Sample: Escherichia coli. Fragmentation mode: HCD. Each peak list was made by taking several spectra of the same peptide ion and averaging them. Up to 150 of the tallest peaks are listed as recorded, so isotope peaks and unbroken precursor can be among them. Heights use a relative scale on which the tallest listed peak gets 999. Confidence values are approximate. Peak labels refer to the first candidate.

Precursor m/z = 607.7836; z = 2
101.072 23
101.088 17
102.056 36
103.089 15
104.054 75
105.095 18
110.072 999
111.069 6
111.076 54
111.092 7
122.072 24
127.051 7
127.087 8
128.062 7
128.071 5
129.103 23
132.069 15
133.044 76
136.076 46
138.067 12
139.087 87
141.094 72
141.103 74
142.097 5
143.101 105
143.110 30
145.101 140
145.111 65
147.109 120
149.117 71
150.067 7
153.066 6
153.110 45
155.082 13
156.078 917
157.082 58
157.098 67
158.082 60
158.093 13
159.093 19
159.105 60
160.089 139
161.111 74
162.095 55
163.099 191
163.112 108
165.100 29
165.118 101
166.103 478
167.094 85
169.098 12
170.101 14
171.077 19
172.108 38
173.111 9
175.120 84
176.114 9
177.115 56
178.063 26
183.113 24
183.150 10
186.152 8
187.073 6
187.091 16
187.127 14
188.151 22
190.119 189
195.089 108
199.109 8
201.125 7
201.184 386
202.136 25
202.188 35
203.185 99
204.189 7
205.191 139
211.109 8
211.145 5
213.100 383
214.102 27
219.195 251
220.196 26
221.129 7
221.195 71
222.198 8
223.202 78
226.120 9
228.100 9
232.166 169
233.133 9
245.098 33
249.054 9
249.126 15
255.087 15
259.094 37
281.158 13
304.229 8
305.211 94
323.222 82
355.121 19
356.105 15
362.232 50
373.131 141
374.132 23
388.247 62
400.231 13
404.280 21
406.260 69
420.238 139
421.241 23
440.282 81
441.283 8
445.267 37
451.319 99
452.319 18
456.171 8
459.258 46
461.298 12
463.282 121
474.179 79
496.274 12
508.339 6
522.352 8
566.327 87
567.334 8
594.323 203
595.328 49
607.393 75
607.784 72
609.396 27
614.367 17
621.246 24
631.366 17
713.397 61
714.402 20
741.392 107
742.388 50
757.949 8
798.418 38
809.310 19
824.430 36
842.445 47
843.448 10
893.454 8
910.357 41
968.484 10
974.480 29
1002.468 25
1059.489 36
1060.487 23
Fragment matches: imm(M) (104.054) | imm(H) (110.072) | imm(H) iso1 (111.076) | imm(C(cam)) (133.044) | y1-H2O+ (138.067) | y1+ (156.078) | y1+ iso1 (157.082) | y2-H2O+ (195.089) | y2+ (213.100) | y2+ iso1 (214.102) | intact tag (305.211) | y3-H2O+ (355.121) | y3+ (373.131) | y3+ iso1 (374.132) | b1+ (406.260) | b2-H2O+ (445.267) | y4-H2O+ (456.171) | b2+ (463.282) | y4+ (474.179) | a3+ (566.327) | a3+ iso1 (567.334) | b3+ (594.323) | b3+ iso1 (595.328) | precursor++ (607.784) | y5+ (621.246) | a4+ (713.397) | a4+ iso1 (714.402) | b4+ (741.392) | b4+ iso1 (742.388) | y7+ (809.310) | b5-H2O+ (824.430) | b5+ (842.445) | b5+ iso1 (843.448) | a6+ (974.480) | b6+ (1002.468) | b7+ (1059.489) | b7+ iso1 (1060.487)
What it could be:
* [+304.2054]-TGMFTC[+57.0215]GH, 99%
Mods: an iTRAQ 8-plex tag on the N-terminus and carbamidomethylation on C6
Formula: C44[13C]7H79N14[15N]O15S2
Explained intensity: 43%
Bonds covered: 7 of 7
Organism: Escherichia coli